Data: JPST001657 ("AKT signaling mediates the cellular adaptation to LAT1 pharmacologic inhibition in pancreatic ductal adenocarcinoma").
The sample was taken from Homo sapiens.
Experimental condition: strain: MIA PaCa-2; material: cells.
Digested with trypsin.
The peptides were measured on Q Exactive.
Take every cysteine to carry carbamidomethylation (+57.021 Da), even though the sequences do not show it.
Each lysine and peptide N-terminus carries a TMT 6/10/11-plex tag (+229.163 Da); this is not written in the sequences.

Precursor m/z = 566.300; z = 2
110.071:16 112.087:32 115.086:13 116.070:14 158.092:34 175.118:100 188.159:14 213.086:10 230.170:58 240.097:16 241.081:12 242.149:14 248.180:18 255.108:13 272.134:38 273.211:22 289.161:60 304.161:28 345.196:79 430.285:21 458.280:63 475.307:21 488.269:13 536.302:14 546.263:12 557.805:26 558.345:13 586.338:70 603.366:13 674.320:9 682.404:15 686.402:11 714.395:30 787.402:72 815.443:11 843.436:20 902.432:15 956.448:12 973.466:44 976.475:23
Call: DLQQENR
ID confidence: 99%
Mods: only the fixed ones; Monoisotopic mass: 1130.5883 Da; Source protein: Suppressor of IKBKE 1 (SIKE1, Q9BRV8); Residues the ladder does not order: none
Fragment ions:
- 112.087: immonium R-NH3
- 158.092: y1-NH3+
- 175.118: y1+
- 230.170: cleaved tag
- 242.149: internal LQ
- 272.134: y2-NH3+
- 289.161: y2+
- 345.196: b1+
- 430.285: a2+
- 458.280: b2+
- 546.263: y4+
- 558.345: a3+
- 586.338: b3+
- 674.320: y5+
- 686.402: a4+
- 714.395: b4+
- 787.402: y6+
- 815.443: a5+
- 843.436: b5+